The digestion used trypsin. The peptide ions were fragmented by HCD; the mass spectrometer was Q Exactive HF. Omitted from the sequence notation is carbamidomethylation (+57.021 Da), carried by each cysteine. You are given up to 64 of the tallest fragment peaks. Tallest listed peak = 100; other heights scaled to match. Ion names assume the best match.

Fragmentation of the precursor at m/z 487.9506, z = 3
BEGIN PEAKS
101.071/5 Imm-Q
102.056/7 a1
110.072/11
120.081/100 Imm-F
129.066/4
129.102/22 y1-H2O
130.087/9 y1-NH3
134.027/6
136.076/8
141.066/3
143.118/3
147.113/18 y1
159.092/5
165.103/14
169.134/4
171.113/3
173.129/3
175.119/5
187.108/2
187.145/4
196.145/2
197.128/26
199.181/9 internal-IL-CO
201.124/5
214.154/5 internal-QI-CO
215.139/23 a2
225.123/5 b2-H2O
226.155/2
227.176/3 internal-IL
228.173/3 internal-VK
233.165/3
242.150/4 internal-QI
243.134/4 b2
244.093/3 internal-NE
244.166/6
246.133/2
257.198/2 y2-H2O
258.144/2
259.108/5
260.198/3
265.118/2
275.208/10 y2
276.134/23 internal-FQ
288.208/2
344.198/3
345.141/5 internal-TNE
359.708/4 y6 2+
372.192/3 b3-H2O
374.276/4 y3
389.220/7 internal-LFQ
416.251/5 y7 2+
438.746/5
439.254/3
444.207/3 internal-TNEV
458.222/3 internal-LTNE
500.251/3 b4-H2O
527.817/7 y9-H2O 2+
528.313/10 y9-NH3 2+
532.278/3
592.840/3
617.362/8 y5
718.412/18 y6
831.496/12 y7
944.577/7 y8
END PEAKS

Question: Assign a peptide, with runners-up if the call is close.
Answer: ELFQILTNEVKK, probability 0.99

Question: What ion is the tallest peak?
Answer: That peak, m/z 120.081, is Imm-F: the immonium ion of phenylalanine.